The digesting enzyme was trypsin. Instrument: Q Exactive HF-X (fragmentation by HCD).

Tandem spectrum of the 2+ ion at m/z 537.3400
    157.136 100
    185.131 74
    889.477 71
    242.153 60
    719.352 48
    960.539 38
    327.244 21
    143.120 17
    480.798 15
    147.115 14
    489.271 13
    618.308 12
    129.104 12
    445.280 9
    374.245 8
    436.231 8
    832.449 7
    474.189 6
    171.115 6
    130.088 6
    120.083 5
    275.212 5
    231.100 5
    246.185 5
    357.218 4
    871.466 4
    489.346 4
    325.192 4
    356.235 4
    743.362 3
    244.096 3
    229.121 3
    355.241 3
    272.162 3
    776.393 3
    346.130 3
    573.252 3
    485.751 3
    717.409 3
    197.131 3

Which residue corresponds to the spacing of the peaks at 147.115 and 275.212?
Difference 128.097, in line with lysine (K) (residue mass 128.095).

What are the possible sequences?
IAGLTETLKK, probability 0.99

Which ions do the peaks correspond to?
129.10 -> y1-H2O | 130.09 -> y1-NH3 | 143.12 -> int. GL-CO | 147.12 -> y1 | 157.14 -> a2 | 171.12 -> int. GL | 185.13 -> b2 | 231.10 -> int. TE | 242.15 -> b3 | 272.16 -> int. GLT | 275.21 -> y2 | 327.24 -> a4 | 355.24 -> b4 | 445.28 -> y8(2+) | 480.80 -> y9(2+) | 489.35 -> y4

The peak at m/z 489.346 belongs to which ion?
The peak at m/z 489.346 comes from y4, that is, the last 4 residues (TLKK), charge 1+.